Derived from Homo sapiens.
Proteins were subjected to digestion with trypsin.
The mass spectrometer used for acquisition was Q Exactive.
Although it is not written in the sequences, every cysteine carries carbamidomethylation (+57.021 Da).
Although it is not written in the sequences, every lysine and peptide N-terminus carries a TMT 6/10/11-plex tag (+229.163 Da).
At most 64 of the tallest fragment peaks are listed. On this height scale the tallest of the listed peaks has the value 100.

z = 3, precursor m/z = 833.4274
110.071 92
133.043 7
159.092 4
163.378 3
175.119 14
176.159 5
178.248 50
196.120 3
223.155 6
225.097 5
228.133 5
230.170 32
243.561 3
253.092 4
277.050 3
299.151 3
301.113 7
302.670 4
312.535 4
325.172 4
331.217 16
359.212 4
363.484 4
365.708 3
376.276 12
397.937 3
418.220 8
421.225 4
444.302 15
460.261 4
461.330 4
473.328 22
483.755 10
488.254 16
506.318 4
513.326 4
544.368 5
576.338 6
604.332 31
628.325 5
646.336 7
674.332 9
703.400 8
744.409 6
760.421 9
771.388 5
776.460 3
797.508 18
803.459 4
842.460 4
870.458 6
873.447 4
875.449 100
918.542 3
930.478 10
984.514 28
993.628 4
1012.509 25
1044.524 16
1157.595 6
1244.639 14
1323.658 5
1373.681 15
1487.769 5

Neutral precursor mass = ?
The expression (m/z − 1.00728) × 3 evaluates to 2497.260 Da.

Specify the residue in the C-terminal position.
R, that is, arginine.

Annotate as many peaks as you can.
110.071 Imm-H | 133.043 Imm-C(cam) | 159.092 Imm-W | 175.119 y1 | 225.097 internal-DH-28 | 228.133 internal-IN | 230.170 cleaved tag | 253.092 internal-DH | 301.113 internal-NGE | 331.217 b1 | 418.220 y3 | 444.302 b2 | 576.338 a3 | 604.332 b3 | 703.400 b4 | 744.409 y6 | 760.421 b5 | 875.449 b6 | 930.478 y8 | 984.514 a7 | 1012.509 b7 | 1044.524 y9 | 1157.595 y10 | 1244.639 y11 | 1323.658 b10-18 | 1373.681 y12

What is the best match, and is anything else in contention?
TICVGDHIESINGENIVGWR
Estimated confidence: confident, 99%

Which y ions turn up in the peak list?
y1, y3, y6, y8, y9, y10, y11 and y12.